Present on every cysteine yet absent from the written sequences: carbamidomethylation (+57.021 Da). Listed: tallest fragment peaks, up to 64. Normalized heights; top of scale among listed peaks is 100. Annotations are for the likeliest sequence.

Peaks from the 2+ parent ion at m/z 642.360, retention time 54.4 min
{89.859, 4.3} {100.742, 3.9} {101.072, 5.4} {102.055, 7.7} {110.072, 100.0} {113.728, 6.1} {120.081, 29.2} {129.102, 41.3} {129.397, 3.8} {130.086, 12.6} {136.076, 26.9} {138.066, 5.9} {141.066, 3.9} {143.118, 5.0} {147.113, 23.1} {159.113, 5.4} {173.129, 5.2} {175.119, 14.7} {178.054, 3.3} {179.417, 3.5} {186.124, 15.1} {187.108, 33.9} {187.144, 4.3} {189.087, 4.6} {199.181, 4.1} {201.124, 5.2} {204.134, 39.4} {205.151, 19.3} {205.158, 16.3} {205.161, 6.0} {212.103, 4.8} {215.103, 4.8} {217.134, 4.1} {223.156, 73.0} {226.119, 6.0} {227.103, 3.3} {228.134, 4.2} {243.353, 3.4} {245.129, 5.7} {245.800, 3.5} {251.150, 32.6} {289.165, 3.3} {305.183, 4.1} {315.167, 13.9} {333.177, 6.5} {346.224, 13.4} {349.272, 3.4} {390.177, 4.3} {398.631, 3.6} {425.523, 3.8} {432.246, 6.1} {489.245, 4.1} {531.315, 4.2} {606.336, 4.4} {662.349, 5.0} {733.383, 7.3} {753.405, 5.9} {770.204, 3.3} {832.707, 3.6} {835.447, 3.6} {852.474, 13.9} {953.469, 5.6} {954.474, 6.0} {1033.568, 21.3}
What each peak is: y1 +K at 147.113; y2 +G at 204.134; y3 +E at 333.177; y4 +V at 432.246; y5 +V at 531.315; y9 at 1033.568; b2 +HI at 251.150; b5 +LNQ at 606.336; b6 +F at 753.405; b7 +V at 852.474; y1-H2O at 129.102; y1-NH3 at 130.086; y2-H2O at 186.124; y2-NH3 at 187.108; y3-H2O at 315.167; b3-H2O at 346.224; b7-NH3 at 835.447; a2 at 223.156; LN internal at 228.134; NQF internal at 390.177; NQFV internal at 489.245; immonium Q at 101.072; immonium E at 102.055; immonium H at 110.072; immonium F at 120.081
Proposed peptide: HILNQFVVEGK [99%]
Elemental formula: C59H94N16O16; Explained intensity: 69%; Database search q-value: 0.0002; Measured neutral mass: 1282.705 Da; Residues whose order the peaks leave open: H1-I2, L3-Q5

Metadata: Protease used: trypsin. These spectra were measured on Q Exactive.